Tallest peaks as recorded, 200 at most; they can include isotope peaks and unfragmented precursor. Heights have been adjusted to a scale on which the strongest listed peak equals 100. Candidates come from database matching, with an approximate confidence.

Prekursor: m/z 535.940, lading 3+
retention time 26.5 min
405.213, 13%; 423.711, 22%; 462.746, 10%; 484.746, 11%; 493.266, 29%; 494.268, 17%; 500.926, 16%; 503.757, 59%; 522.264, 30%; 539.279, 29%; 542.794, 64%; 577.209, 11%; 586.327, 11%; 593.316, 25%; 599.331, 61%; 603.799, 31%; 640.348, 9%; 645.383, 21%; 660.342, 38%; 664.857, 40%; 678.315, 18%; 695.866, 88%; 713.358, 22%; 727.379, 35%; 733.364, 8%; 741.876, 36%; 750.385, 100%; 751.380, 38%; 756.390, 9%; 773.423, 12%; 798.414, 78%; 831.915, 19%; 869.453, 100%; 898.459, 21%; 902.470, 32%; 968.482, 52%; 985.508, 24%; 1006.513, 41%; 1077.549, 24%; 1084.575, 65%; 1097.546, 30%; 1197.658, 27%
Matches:
#1 SQALEAHAASFAQFK [0.99]
Modifications: none | Share of listed intensity explained: 38% | Cleavages seen: 9 of 14 | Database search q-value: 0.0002 | Precursor neutral mass: 1604.798 Da | Order not shown by the fragments: S1-Q2, F11-K15
Identified fragments: 869.453: y(8), 695.866: y(13) 2+, 798.414: y(7), 503.757: y(9) 2+, 1006.513: y(9), 660.342: y(12) 2+, 727.379: y(6), 603.799: y(11) 2+, 539.279: y(10) 2+, 1077.549: y(10), 405.213: y(3)-NH3, 640.348: y(5)

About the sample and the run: The sample was prepared from Arabidopsis thaliana. In vivo substrate trapping of the chloroplast chaperone CLPC1 in Arabidopsis thaliana. Rosette leaf extracts from plants expressing STREPII-tagged CLPC1 wild type or a Walker B trap mutant were affinity purified and analysed by gel-slice LC-MS/MS to find enriched interactors. Experimental condition: material: rosette leaf, StrepTactin affinity eluate. Cleaved with trypsin. The experiment used Q Exactive as its mass spectrometer.